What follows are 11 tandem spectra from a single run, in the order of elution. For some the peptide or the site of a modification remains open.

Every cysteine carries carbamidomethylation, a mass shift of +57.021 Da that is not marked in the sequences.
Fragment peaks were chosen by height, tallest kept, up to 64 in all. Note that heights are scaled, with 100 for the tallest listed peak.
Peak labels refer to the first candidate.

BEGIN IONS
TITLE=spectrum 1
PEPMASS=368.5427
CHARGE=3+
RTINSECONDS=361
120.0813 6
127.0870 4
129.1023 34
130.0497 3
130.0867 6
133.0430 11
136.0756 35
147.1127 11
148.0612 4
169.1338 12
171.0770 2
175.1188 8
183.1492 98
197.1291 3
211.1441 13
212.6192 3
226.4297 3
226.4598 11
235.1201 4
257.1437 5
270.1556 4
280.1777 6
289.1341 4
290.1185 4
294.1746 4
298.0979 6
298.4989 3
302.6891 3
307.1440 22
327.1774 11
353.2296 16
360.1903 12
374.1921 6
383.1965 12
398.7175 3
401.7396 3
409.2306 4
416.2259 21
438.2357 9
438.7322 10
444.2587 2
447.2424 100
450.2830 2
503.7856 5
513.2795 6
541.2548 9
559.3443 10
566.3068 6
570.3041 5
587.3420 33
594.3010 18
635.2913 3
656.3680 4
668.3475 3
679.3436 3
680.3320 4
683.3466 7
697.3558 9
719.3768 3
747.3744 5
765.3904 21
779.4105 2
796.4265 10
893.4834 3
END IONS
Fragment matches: 129.1023 is y1-H2O; 130.0867 is y1-NH3; 133.0430 is C(cam) immonium; 147.1127 is y1; 169.1338 is int PV-CO; 183.1492 is a2; 197.1291 is int PV; 211.1441 is b2; 235.1201 is int PH; 289.1341 is y2-H2O; 290.1185 is y2-NH3; 298.0979 is int HC; 298.4989 is y7³⁺; 307.1440 is y2; 353.2296 is int PVR; 398.7175 is y6²⁺; 438.7322 is y7-NH3²⁺; 447.2424 is y7²⁺; 450.2830 is int PVRP; 503.7856 is y8²⁺; 541.2548 is y4; 587.3420 is int PVRPH; 680.3320 is y5-NH3; 697.3558 is y5; 747.3744 is int PVRPHC; 796.4265 is y6; 893.4834 is y7
Suggested sequence: PIPVRPHCK
Reliability: confident
Molecular formula: C49H82N16O11S
Explained intensity: 62%
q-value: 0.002
Measured neutral mass: 1102.606 Da

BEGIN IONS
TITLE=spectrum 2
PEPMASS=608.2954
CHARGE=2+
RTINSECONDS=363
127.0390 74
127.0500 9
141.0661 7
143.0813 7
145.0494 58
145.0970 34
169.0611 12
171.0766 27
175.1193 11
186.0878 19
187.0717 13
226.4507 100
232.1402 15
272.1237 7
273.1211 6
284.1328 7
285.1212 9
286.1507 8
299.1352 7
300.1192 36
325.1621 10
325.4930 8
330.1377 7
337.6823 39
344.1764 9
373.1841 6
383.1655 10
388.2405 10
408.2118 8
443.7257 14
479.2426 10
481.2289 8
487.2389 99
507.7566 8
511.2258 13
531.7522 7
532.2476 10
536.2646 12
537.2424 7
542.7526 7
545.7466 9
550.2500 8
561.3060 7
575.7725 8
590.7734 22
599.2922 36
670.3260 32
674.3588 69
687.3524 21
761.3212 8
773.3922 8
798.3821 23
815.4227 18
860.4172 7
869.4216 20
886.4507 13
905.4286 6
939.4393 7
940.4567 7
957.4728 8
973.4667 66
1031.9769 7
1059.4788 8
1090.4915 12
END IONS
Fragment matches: 127.0500 is b2-H2O; 175.1193 is y1; 186.0878 is int GGA; 232.1402 is y2; 273.1211 is int SGGA; 299.1352 is int GAP[Oxidation]G; 300.1192 is int P[Oxidation]GE; 330.1377 is b5; 383.1655 is b6-H2O; 388.2405 is y3; 408.2118 is y8²⁺; 443.7257 is y9²⁺; 479.2426 is y10²⁺; 507.7566 is y11²⁺; 511.2258 is b8-H2O; 536.2646 is y12²⁺; 599.2922 is parent-H2O²⁺; 670.3260 is y6-NH3; 687.3524 is y6; 798.3821 is y8-NH3; 815.4227 is y8; 869.4216 is y9-NH3; 886.4507 is y9; 940.4567 is y10-NH3; 957.4728 is y10
Suggested sequence: GSGGAAGAP[Oxidation]GERGR
Reliability: likely
Measured neutral mass: 1214.576 Da

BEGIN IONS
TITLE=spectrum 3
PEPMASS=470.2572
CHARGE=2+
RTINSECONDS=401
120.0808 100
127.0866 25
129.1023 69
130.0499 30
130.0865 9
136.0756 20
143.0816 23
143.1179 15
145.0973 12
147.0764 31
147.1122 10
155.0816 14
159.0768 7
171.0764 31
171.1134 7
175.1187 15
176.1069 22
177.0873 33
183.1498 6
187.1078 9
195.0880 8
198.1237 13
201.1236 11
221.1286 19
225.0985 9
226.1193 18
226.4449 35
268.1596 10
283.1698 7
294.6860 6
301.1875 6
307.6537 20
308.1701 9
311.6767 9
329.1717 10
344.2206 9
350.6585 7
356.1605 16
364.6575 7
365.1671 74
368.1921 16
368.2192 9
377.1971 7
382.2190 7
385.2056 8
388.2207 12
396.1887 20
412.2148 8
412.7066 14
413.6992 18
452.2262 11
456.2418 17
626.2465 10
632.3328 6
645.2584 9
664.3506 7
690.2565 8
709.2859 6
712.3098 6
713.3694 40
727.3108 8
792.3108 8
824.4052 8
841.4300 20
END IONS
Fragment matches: 143.1179 is a2; 159.0768 is y2-H2O; 171.1134 is b2; 177.0873 is y2; 308.1701 is b3; 382.2190 is b7²⁺; 385.2056 is y7²⁺
Suggested sequence: LGHKPMVSA
Reliability: possible
Measured neutral mass: 938.500 Da

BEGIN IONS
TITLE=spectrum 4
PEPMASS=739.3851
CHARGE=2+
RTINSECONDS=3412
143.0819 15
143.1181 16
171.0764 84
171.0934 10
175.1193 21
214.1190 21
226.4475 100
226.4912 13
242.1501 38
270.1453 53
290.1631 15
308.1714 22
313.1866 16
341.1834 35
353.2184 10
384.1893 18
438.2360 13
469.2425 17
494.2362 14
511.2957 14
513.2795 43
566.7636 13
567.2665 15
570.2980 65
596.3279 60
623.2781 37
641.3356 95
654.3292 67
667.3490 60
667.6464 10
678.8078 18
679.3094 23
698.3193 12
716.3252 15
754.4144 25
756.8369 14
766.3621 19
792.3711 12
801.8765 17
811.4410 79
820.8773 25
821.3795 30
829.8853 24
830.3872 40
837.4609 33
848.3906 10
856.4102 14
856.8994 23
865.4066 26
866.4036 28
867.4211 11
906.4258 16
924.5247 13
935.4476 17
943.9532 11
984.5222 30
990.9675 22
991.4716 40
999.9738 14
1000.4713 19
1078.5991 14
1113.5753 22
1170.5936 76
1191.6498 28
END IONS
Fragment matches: 143.1181 is a2; 175.1193 is y1; 290.1631 is b3-H2O; 308.1714 is b3; 494.2362 is b5; 513.2795 is y5; 570.2980 is y6; 654.3292 is y13²⁺; 667.3490 is y7; 698.3193 is b7; 837.4609 is y9; 984.5222 is y10; 1113.5753 is y11; 1170.5936 is y12
Suggested sequence: GLHGEFGLPGP[Oxidation]AGPR
Reliability: unlikely
Lower-ranked matches: GLHGEFGLPGPAGP[Oxidation]R [unlikely]; GLHGEFGLP[Oxidation]GPAGPR [unlikely]
Too few site-determining ions to place the modification firmly.
Measured neutral mass: 1476.756 Da

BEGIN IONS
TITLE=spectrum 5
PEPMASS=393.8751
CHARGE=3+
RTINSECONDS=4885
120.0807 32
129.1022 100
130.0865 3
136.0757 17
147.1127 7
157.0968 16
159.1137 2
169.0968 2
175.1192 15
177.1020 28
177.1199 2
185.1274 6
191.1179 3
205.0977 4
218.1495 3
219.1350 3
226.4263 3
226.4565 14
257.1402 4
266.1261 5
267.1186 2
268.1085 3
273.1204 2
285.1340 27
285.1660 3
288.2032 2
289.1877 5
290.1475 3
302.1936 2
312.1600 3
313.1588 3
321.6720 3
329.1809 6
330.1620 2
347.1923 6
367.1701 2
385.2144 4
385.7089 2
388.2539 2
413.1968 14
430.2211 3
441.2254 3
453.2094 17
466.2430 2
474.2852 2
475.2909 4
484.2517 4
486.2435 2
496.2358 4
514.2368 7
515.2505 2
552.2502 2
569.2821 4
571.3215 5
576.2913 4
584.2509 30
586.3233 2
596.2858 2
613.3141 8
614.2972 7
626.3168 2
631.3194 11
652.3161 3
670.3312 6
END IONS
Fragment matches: 129.1022 is y1-H2O; 130.0865 is y1-NH3; 136.0757 is Y immonium; 147.1127 is y1; 218.1495 is y2; 285.1660 is b2; 289.1877 is y3; 388.2539 is y4; 475.2909 is y5; 576.2913 is b4; 586.3233 is y6-H2O
Suggested sequence: RQQYESVAAK
Reliability: probable
Molecular formula: C50H82N16O17
Explained intensity: 30%
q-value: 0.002
Measured neutral mass: 1178.603 Da

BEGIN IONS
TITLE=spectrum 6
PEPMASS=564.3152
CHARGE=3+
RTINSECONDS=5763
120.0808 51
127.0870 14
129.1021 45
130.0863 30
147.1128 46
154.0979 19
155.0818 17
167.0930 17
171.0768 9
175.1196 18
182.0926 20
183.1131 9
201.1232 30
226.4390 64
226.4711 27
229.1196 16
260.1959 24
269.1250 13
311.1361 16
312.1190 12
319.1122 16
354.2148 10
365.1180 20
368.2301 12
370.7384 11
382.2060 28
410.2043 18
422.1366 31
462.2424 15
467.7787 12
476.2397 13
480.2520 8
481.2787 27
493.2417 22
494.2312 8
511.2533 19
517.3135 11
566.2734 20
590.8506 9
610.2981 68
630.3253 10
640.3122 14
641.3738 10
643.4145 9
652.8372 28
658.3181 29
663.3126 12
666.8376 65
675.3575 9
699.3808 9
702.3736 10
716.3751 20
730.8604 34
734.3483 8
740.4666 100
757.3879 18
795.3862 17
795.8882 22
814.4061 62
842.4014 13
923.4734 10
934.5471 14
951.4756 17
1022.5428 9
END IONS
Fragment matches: 120.0808 is F immonium; 127.0870 is int PG-CO; 129.1021 is y1-H2O; 130.0863 is y1-NH3; 147.1128 is y1; 155.0818 is int PG; 182.0926 is b2-H2O; 183.1131 is int VT[Dehydrated]; 201.1232 is int EV-CO; 229.1196 is int EV; 260.1959 is y2; 269.1250 is int PGN; 311.1361 is b3-H2O; 312.1190 is b3-NH3; 370.7384 is y7²⁺; 382.2060 is int PGNL; 410.2043 is b4-H2O; 467.7787 is y9²⁺; 476.2397 is b9²⁺; 481.2787 is int PGNLV; 493.2417 is b5-H2O; 494.2312 is b5-NH3; 511.2533 is b5; 517.3135 is y10²⁺; 590.8506 is y11²⁺; 610.2981 is b12²⁺; 630.3253 is a6; 640.3122 is b6-H2O; 643.4145 is y6; 658.3181 is b6; 666.8376 is b13²⁺; 716.3751 is b14²⁺; 740.4666 is y7; 757.3879 is b7; 814.4061 is b8; 923.4734 is a9; 934.5471 is y9; 951.4756 is b9
Suggested sequence: QAEVT[Dehydrated]FVGHPGNLVIK
Reliability: possible
Lower-ranked matches: QAE[Dehydrated]VTFVGHPGNLVIK [unlikely]
Too few site-determining ions to place the modification firmly.
Measured neutral mass: 1689.924 Da

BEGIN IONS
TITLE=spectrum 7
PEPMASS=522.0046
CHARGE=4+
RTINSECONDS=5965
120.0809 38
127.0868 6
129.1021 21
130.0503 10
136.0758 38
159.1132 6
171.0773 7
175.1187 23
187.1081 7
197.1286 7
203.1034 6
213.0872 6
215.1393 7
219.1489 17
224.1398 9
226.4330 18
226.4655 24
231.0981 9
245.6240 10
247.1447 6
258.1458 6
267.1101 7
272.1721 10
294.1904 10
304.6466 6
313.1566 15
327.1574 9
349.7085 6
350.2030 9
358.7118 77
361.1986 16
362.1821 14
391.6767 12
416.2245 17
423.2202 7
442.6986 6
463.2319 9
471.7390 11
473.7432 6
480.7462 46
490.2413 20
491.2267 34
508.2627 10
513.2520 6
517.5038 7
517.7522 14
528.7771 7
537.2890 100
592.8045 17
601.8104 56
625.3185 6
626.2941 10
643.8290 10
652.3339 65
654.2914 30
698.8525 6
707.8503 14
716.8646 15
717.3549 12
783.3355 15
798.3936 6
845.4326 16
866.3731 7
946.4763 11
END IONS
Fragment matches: 136.0758 is Y immonium; 175.1187 is y1; 203.1034 is int TE-CO; 213.0872 is int E[Dehydrated]T; 224.1398 is b2-H2O; 231.0981 is int TE; 245.6240 is b4-H2O²⁺; 267.1101 is int HE; 294.1904 is y4²⁺; 327.1574 is b5-H2O²⁺; 349.7085 is y5-H2O²⁺; 358.7118 is y5²⁺; 361.1986 is b3-H2O; 362.1821 is b3-NH3; 391.6767 is b6²⁺; 416.2245 is y6²⁺; 471.7390 is y7-H2O²⁺; 480.7462 is y7²⁺; 490.2413 is b4-H2O; 491.2267 is b4-NH3; 517.5038 is parent-H2O⁴⁺; 517.7522 is parent-NH3⁴⁺; 528.7771 is y8-NH3²⁺; 537.2890 is y8²⁺; 592.8045 is y9-H2O²⁺; 601.8104 is y9²⁺; 652.3339 is y10²⁺; 654.2914 is b5-NH3; 707.8503 is y11²⁺; 866.3731 is b7-NH3
Suggested sequence: QLHEYE[Dehydrated]TELEDERKQR
Reliability: likely
Lower-ranked matches: QLHE[Dehydrated]YETELEDERKQR [unlikely]; QLHEYET[Dehydrated]ELEDERKQR [unlikely]
Too few site-determining ions to place the modification firmly.
Measured neutral mass: 2083.989 Da

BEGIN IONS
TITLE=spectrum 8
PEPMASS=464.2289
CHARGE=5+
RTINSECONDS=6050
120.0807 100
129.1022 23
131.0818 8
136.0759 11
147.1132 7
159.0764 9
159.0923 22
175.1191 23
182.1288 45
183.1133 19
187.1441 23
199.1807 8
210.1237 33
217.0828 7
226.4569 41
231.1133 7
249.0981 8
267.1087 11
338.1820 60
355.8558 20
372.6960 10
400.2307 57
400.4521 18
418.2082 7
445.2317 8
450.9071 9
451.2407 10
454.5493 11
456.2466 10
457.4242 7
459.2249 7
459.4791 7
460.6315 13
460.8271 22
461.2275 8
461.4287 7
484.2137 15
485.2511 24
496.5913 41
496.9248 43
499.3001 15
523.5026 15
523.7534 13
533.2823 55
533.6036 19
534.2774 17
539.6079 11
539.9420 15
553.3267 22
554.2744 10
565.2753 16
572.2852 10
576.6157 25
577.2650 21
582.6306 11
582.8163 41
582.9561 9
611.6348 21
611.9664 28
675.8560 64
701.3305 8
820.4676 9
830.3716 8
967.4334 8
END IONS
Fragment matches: 120.0807 is F immonium; 159.0923 is W immonium; 175.1191 is y1; 210.1237 is b2-H2O; 217.0828 is int ES; 249.0981 is int EH-H2O; 267.1087 is int EH; 338.1820 is b3-H2O; 355.8558 is y9³⁺; 400.2307 is y7²⁺; 450.9071 is y11³⁺; 451.2407 is y11³⁺ isotope; 460.6315 is parent-H2O⁵⁺; 460.8271 is parent-NH3⁵⁺; 484.2137 is b8²⁺; 485.2511 is b4-H2O; 496.5913 is y12³⁺; 496.9248 is y12³⁺ isotope; 499.3001 is y4; 533.2823 is y9²⁺; 539.6079 is y13³⁺; 539.9420 is y13³⁺ isotope; 554.2744 is b5-H2O; 572.2852 is b5; 577.2650 is b9²⁺; 582.8163 is y10²⁺; 675.8560 is y11²⁺; 701.3305 is b6; 830.3716 is b7; 967.4334 is b8
Suggested sequence: QVQFS[Dehydrated]EEHWVHESGRPVQR
Reliability: likely
Lower-ranked matches: QVQFSEE[Dehydrated]HWVHESGRPVQR [unlikely]; QVQFSE[Dehydrated]EHWVHESGRPVQR [unlikely]
Too few site-determining ions to place the modification firmly.
Measured neutral mass: 2316.108 Da

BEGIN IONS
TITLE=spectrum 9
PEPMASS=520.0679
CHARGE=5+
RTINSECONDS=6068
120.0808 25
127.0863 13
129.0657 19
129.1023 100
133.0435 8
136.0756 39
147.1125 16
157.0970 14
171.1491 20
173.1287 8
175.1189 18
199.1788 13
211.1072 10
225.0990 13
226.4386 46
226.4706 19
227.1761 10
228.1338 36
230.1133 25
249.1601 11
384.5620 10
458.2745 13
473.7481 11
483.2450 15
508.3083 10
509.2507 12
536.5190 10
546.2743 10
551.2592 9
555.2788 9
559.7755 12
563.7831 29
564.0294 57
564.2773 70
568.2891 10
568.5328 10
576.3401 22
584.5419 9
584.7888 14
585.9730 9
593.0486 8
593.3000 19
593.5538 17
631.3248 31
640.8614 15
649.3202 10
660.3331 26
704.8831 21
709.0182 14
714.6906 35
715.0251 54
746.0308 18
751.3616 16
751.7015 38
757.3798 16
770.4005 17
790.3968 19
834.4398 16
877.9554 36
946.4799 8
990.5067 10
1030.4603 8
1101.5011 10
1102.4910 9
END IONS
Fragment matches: 129.0657 is b2; 136.0756 is Y immonium; 175.1189 is y1; 228.1338 is b3; 384.5620 is y10³⁺; 458.2745 is y8²⁺; 576.3401 is y10²⁺; 631.3248 is y16³⁺; 640.8614 is y11²⁺; 660.3331 is y17³⁺; 704.8831 is y12²⁺; 709.0182 is b19³⁺; 714.6906 is y18³⁺; 715.0251 is y18³⁺ isotope; 757.3798 is y19³⁺; 770.4005 is y13²⁺; 790.3968 is y20³⁺; 834.4398 is y14²⁺; 877.9554 is y15²⁺; 946.4799 is y16²⁺
Suggested sequence: AGVVQYSHSQMQEHVSLRSPSIR
Reliability: confident
Molecular formula: C110H178N36O35S
Explained intensity: 36%
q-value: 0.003
Measured neutral mass: 2595.303 Da

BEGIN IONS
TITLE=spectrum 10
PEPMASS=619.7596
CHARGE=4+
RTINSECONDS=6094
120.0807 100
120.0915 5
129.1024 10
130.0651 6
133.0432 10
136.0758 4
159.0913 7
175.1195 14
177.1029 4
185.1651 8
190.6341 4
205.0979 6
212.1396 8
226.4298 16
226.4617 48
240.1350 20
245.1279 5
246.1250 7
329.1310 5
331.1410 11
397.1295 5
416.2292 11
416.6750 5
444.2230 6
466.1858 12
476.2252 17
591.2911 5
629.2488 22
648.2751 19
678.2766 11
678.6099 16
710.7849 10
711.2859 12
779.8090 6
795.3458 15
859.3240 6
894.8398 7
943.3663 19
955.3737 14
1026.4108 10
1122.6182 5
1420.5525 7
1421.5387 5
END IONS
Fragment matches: 120.0807 is F immonium; 133.0432 is C(cam) immonium; 159.0913 is W immonium; 175.1195 is y1; 177.1029 is a2; 205.0979 is b2; 240.1350 is int S[Dehydrated]GI; 245.1279 is int FP; 246.1250 is a3; 329.1310 is int PAC; 331.1410 is b4; 416.2292 is a5; 444.2230 is b5; 466.1858 is int PACH; 476.2252 is y3; 591.2911 is b6; 629.2488 is y15³⁺; 648.2751 is y5; 678.2766 is y16³⁺; 678.6099 is y16³⁺ isotope; 710.7849 is y11²⁺; 711.2859 is y11²⁺ isotope; 795.3458 is y6; 859.3240 is y13²⁺; 894.8398 is y14²⁺; 943.3663 is y15²⁺; 955.3737 is y7; 1026.4108 is y8; 1420.5525 is y11
Suggested sequence: GFS[Dehydrated]GIFPACHPCHACFGDWDR
Reliability: probable
Molecular formula: C110H146N32O29S3
Explained intensity: 75%
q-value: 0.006
Measured neutral mass: 2475.009 Da

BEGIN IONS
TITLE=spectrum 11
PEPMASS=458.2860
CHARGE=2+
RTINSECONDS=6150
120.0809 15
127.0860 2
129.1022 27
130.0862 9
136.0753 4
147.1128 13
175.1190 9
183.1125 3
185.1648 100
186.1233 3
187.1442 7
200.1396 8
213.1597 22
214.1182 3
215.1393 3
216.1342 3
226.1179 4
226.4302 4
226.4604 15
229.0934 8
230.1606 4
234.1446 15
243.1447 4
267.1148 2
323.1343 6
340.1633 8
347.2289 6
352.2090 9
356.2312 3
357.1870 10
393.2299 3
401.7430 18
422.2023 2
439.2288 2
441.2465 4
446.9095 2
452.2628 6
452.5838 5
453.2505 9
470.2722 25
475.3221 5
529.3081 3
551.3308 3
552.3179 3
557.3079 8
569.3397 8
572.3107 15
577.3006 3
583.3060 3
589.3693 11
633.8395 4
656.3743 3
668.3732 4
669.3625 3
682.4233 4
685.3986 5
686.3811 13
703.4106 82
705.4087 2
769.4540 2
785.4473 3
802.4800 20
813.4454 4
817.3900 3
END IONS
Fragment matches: 129.1022 is y1-H2O; 130.0862 is y1-NH3; 147.1128 is y1; 185.1648 is a2; 186.1233 is int VN-CO; 213.1597 is b2; 214.1182 is int VN; 216.1342 is y2-H2O; 229.0934 is int NN; 234.1446 is y2; 243.1447 is int NK; 347.2289 is y3; 352.2090 is y6²⁺; 356.2312 is int NKI; 357.1870 is int NNK; 393.2299 is y7-NH3²⁺; 401.7430 is y7²⁺; 441.2465 is b4; 470.2722 is int NNKI; 475.3221 is y4; 551.3308 is b5-H2O; 552.3179 is b5-NH3; 569.3397 is b5; 589.3693 is y5; 682.4233 is b6; 685.3986 is y6-H2O; 686.3811 is y6-NH3; 703.4106 is y6; 769.4540 is b7; 785.4473 is y7-NH3; 802.4800 is y7
Suggested sequence: LVNNKISK
Reliability: confident
Molecular formula: C40H74N12O12
Explained intensity: 72%
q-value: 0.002
Measured neutral mass: 914.557 Da

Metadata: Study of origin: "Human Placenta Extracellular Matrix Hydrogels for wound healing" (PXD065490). Species: Homo sapiens. Experimental condition: material: decellularized placental extracellular matrix. Digest: trypsin. These spectra were measured on Orbitrap Exploris 480.